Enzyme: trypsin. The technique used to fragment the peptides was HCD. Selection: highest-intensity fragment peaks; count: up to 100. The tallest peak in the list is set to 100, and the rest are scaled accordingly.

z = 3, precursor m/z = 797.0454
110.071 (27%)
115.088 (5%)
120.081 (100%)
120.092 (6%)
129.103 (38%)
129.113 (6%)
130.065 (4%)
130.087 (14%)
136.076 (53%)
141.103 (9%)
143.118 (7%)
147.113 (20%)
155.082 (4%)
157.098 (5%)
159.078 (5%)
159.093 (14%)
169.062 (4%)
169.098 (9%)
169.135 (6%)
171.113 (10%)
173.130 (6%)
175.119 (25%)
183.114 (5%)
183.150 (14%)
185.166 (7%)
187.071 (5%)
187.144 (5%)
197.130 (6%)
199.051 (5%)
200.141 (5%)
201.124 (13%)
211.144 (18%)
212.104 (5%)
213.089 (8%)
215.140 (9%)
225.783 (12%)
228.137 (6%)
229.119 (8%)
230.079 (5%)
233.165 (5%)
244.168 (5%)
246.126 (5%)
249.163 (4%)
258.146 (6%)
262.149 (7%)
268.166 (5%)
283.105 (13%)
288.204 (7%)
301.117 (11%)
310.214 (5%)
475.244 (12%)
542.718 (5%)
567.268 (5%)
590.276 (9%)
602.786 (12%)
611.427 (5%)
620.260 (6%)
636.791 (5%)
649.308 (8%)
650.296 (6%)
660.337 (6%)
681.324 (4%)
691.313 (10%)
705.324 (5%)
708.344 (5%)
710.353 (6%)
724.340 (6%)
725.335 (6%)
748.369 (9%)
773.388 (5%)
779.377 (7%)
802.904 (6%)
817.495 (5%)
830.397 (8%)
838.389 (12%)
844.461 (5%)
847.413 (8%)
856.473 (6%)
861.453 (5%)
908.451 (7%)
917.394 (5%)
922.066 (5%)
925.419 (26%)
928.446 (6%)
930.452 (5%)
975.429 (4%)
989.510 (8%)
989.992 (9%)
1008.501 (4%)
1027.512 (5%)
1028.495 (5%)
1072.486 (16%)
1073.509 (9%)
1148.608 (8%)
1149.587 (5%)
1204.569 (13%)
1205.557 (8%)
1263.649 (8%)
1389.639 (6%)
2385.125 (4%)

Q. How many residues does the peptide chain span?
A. Residues: 21.

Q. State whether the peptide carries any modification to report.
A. None to report.

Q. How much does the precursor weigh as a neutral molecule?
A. The neutral mass is 2388.114 Da, from (m/z − 1.00728) × 3.

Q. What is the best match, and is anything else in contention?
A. APDDLHVIGNGDIFSFTDWNR
How sure: 99%

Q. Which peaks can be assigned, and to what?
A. 175.119: y(1), 475.244: y(3), 590.276: y(4), 691.313: y(5), 838.389: y(6), 925.419: y(7), 1072.486: y(8), 169.098: b(2), 649.308: b(6), 748.369: b(7), 861.453: b(8), 1204.569: b(12), 602.786: b(12)++, 930.452: y(16)-H2O++, 724.340: b(14)-NH3++, 141.103: a(2), 110.071: imm(H), 120.081: imm(F), 129.113: imm(R), 159.093: imm(W)

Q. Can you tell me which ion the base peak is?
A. The peak at m/z 120.081 comes from imm(F), that is, the immonium ion of phenylalanine.

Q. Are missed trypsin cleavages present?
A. No missed sites.

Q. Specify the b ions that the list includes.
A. b2, b6, b7, b8 and b12.